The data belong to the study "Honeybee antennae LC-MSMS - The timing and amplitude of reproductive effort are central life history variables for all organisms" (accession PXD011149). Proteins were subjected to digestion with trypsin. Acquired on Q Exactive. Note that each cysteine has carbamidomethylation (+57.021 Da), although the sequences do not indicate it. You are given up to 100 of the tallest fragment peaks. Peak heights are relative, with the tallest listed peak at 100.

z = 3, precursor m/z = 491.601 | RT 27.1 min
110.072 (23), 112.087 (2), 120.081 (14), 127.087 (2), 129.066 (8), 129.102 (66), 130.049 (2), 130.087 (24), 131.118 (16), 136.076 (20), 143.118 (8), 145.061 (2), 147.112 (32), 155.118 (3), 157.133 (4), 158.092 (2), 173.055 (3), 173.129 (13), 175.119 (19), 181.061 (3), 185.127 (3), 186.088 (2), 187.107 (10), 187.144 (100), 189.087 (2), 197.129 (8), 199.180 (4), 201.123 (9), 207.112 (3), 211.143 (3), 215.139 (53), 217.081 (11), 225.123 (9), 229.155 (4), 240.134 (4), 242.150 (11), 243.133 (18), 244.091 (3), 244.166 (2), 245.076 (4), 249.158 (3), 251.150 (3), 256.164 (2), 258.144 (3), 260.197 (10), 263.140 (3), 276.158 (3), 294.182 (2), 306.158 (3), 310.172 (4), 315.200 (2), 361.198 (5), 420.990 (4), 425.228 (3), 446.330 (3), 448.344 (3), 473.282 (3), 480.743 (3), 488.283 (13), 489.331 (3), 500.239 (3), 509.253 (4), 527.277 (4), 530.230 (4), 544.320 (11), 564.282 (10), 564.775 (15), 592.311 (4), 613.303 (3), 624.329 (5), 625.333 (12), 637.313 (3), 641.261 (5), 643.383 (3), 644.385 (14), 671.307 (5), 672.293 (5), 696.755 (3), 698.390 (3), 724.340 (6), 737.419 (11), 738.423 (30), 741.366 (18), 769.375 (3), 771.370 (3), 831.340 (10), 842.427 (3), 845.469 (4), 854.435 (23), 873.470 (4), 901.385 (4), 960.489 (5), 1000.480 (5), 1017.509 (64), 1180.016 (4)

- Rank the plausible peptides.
  TLLQGSNDRPPFK (prob. 99%)

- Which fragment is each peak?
  187.14 is a2, 129.10 is y1-H2O, 1017.51 is y9, 215.14 is b2, 147.11 is y1, 130.09 is y1-NH3, 564.78 is y10-NH3^2, 120.08 is imm. F, 644.39 is y5, 488.28 is y4, 242.15 is internal LQ, 564.28 is y10-H2O^2, 197.13 is b2-H2O, 960.49 is y8, 1000.48 is y9-NH3, 509.25 is y9^2, 873.47 is y7, 480.74 is y8^2, 294.18 is y2, 145.06 is internal GS, 112.09 is imm. R-NH3, 158.09 is internal QG-CO, 186.09 is internal QG

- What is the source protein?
  phosphoglucomutase (alpha-D-glucose-1,6-bisphosphate-dependent) (411897, A0A7M7TF99), residues 209 to 221.

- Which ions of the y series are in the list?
  y1, y2, y4, y5, y7, y8 and y9.

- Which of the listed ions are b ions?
  b2.